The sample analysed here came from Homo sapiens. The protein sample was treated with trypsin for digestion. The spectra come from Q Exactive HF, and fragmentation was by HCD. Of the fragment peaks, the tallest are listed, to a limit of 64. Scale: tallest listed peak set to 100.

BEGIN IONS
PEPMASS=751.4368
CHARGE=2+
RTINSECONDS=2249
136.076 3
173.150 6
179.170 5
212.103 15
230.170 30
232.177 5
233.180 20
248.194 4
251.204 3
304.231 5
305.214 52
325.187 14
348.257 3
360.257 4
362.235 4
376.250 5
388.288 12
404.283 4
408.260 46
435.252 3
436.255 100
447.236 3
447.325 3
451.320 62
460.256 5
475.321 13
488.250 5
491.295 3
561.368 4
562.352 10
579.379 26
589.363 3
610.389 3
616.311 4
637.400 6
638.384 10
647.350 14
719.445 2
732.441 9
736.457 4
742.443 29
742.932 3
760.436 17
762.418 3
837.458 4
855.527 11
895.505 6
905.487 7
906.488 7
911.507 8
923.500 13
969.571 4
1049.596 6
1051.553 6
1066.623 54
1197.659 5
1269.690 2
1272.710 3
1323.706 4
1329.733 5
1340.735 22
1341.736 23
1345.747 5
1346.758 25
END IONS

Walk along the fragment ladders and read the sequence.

A neutral mass of 1500.859 Da follows from the precursor at m/z 751.4368 with charge 2+.

y ladder, read from the C-terminal end, beginning with water plus a proton (19.018):
y1 451.320: +432.302 = K(+304.21)
y2 579.379: +128.059 = Q
y3 742.443: +163.064 = Y
y4 855.527: +113.084 = L/I
y5 969.571: +114.044 = N
y6 1066.623: +97.052 = P
Taking the last y ion from MH+ leaves 435.24 = M with the terminal +304.21

b series read N-terminus first; origin at a proton (1.007):
b1 436.255: +435.248 = M with the terminal +304.21
b3 647.350: +211.095 = a gap that could be N + P
b4 760.436: +113.086 = L/I
b5 923.500: +163.064 = Y
b6 1051.553: +128.053 = Q
Going from the last b ion to the whole peptide (MH+ minus water): 432.30 = K(+304.21)

We match the spectrum to (tmtpro)-MPNLYQK(tmtpro), calculated mass 1500.862 Da. Telling L from I takes more than these masses.

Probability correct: 99%
Fragment assignments: 136.076 -> imm Y, 212.103 -> int PN, 305.214 -> tag ion, 325.187 -> int PNL, 408.260 -> a1, 436.255 -> b1, 451.320 -> y1, 488.250 -> int PNLY, 561.368 -> y2-H2O, 562.352 -> y2-NH3, 579.379 -> y2, 616.311 -> int PNLYQ, 647.350 -> b3, 732.441 -> a4, 742.443 -> y3, 742.932 -> p-NH3(2+), 760.436 -> b4, 855.527 -> y4, 895.505 -> a5, 905.487 -> b5-H2O, 906.488 -> b5-H2O iso1, 923.500 -> b5, 969.571 -> y5, 1049.596 -> y6-NH3, 1051.553 -> b6, 1066.623 -> y6